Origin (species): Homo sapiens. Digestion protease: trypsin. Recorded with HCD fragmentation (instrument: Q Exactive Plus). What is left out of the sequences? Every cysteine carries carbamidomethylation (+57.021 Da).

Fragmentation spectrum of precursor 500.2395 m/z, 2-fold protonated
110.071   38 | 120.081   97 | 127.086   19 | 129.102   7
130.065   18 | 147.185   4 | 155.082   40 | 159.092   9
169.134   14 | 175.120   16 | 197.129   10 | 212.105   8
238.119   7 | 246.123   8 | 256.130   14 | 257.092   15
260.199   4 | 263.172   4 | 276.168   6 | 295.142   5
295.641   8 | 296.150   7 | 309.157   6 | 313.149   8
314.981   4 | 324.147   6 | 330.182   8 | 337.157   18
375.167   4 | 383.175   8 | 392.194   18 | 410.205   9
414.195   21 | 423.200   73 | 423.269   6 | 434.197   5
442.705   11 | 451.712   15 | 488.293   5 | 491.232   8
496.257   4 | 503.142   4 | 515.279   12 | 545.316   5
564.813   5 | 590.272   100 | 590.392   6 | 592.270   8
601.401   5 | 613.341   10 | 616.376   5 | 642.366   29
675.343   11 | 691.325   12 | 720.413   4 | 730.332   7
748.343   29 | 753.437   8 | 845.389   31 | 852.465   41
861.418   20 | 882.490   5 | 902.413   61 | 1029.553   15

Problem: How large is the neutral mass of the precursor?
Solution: In daltons, 998.464, from (m/z − 1.00728) × 2.

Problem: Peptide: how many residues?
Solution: Residues: 10.

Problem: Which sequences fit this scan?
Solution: PGPGTPCASR
Reliability: almost certain
Lower-ranked matches: n/a

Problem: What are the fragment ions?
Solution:
* 175.120 = y1 +R
* 590.272 = y5
* 295.641 = y5(2+)
* 691.325 = y6 +T
* 748.343 = y7 +G
* 845.389 = y8 +P
* 423.200 = y8(2+)
* 902.413 = y9 +G
* 451.712 = y9(2+)
* 155.082 = b2 +PG
* 309.157 = b4 +PG
* 410.205 = b5 +T
* 337.157 = y6-H2O(2+)
* 730.332 = y7-H2O
* 414.195 = y8-H2O(2+)
* 442.705 = y9-H2O(2+)
* 392.194 = b5-H2O
* 127.086 = a2
* 491.232 = p-H2O(2+)
* 212.105 = int. GPG
* 238.119 = int. PGT-H2O
* 256.130 = int. PGT
* 313.149 = int. GPGT

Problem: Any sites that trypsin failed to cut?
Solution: There are none.

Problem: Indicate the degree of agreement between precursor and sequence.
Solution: The error is +4.1 ppm, given a calculated m/z of 500.2375.